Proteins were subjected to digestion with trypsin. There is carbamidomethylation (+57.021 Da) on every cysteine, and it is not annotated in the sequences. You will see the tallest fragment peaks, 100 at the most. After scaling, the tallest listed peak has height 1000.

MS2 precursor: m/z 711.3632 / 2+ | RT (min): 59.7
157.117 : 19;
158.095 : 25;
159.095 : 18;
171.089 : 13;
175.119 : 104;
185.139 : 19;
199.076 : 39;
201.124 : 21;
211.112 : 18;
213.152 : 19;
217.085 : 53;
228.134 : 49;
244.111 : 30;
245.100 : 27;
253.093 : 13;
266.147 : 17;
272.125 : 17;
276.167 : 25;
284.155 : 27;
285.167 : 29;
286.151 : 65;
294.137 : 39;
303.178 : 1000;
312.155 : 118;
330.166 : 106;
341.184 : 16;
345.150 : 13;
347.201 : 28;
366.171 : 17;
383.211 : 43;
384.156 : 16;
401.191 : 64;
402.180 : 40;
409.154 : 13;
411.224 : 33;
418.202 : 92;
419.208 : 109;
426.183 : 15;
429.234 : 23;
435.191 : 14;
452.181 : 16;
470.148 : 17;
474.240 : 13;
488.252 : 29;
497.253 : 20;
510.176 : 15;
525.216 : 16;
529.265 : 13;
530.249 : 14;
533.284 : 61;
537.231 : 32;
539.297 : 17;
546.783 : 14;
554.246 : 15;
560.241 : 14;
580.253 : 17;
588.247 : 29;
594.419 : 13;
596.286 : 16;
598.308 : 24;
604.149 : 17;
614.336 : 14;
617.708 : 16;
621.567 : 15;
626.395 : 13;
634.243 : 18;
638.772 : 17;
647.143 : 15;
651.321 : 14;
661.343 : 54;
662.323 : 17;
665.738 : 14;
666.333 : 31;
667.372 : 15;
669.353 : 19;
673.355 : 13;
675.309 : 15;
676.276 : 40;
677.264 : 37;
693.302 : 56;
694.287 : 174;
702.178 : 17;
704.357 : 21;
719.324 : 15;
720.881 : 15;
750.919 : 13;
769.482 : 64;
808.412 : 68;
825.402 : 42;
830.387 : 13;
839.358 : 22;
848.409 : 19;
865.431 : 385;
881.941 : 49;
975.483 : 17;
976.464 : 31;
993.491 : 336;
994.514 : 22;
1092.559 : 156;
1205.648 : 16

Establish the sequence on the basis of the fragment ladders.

The 2+ precursor ion, m/z 711.3632, has neutral mass 1420.712 Da.

Series: y; read from: C-terminus; start: water plus a proton (19.018):
y1 175.119: +156.101 = R
y2 276.167: +101.048 = T
y3 347.201: +71.034 = A
y4 533.284: +186.083 = W
y5 661.343: +128.059 = Q
y6 808.412: +147.069 = F
y7 865.431: +57.019 = G
y8 993.491: +128.060 = Q
y9 1092.559: +99.068 = V
y10 1205.648: +113.089 = L/I
From the end of the y ladder to the whole peptide (MH+): 216.07 = a mass that would fit D + T, or E + S

b series, N-terminal residue first, counted from a proton (1.007):
b2 217.085: +216.078 = a mass that would fit D + T, or E + S
b3 330.166: +113.081 = L/I
b4 429.234: +99.068 = V

Combined: [216.078]LVQGFQWATR. These steps give only the mass of each gap. L = Leu or Ile.

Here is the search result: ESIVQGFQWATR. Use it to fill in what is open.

The gap of 216.078 is ES, calculated 216.075.
Total: 1420.710 Da calculated, 1420.712 Da from the precursor.

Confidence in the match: high
What each peak is: y1-NH3 at 158.095 | y1 at 175.119 | b2 at 217.085 | y2 at 276.167 | b3-H2O at 312.155 | b3 at 330.166 | y3 at 347.201 | b4-H2O at 411.224 | b4 at 429.234 | y8++ at 497.253 | y4 at 533.284 | y9++ at 546.783 | y5 at 661.343 | y6 at 808.412 | y7-NH3 at 848.409 | y7 at 865.431 | y8-H2O at 975.483 | y8-NH3 at 976.464 | y8 at 993.491 | y9 at 1092.559 | y10 at 1205.648